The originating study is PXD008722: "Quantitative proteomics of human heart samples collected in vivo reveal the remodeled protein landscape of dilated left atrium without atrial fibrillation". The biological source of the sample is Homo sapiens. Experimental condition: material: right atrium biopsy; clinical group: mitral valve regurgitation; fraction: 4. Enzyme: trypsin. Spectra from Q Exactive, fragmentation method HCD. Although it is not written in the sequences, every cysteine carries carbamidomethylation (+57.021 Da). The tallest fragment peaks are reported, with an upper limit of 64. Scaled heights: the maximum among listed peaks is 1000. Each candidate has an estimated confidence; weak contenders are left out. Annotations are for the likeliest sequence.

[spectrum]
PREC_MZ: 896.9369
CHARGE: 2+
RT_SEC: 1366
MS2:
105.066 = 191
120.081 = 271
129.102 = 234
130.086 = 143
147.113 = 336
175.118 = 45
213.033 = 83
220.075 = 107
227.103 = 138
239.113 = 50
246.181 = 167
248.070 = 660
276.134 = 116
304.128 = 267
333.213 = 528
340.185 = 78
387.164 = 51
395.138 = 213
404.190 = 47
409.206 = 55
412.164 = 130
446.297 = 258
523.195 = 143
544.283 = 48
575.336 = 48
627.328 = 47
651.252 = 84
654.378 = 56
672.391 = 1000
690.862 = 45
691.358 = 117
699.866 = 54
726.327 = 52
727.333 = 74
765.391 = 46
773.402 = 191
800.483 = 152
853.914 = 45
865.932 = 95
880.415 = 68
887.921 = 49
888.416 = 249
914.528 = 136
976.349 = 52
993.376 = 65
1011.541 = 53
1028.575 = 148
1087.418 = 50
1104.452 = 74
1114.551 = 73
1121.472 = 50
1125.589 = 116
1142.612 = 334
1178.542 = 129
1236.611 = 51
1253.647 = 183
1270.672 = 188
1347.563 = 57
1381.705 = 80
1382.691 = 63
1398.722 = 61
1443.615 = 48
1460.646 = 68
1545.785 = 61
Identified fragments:
m/z 147.113: y1 +K
m/z 246.181: y2 +V
m/z 333.213: y3 +S
m/z 446.297: y4 +I
m/z 575.336: y5 +E
m/z 672.391: y6 +P
m/z 800.483: y7 +K
m/z 914.528: y8 +N
m/z 1028.575: y9 +N
m/z 1142.612: y10 +N
m/z 1270.672: y11 +Q
m/z 1398.722: y12 +Q
m/z 699.866: y12²⁺
m/z 1545.785: y13 +F
m/z 773.402: y13²⁺
m/z 248.070: b2 +SC
m/z 395.138: b3 +F
m/z 523.195: b4 +Q
m/z 651.252: b5 +Q
m/z 993.376: b8 +NNN
m/z 1121.472: b9 +K
m/z 1347.563: b11 +PE
m/z 1460.646: b12 +I
m/z 129.102: y1-H2O
m/z 130.086: y1-NH3
m/z 654.378: y6-H2O
m/z 1011.541: y9-NH3
m/z 1125.589: y10-NH3
m/z 1253.647: y11-NH3
m/z 627.328: y11-NH3²⁺
m/z 1381.705: y12-NH3
m/z 690.862: y12-H2O²⁺
m/z 691.358: y12-NH3²⁺
m/z 976.349: b8-NH3
m/z 1104.452: b9-NH3
m/z 1443.615: b12-NH3
m/z 220.075: a2
m/z 887.921: p-H2O²⁺
m/z 888.416: p-NH3²⁺
m/z 227.103: internal-PE
m/z 276.134: internal-FQ
m/z 340.185: internal-PEI
m/z 404.190: internal-FQQ
m/z 120.081: Imm-F
Assignment: SCFQQNNNKPEISVK
Match probability: 99%
Could also be: none close
Elemental formula: C75H121N23O26S; Calculated mass: 1791.8574 Da; Mass error: +1.0 ppm; Bond coverage: 13 of 14; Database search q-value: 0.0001; From protein: Utrophin (UTRN, P46939); Species: Homo sapiens; Stretches of unproven order: S1-C2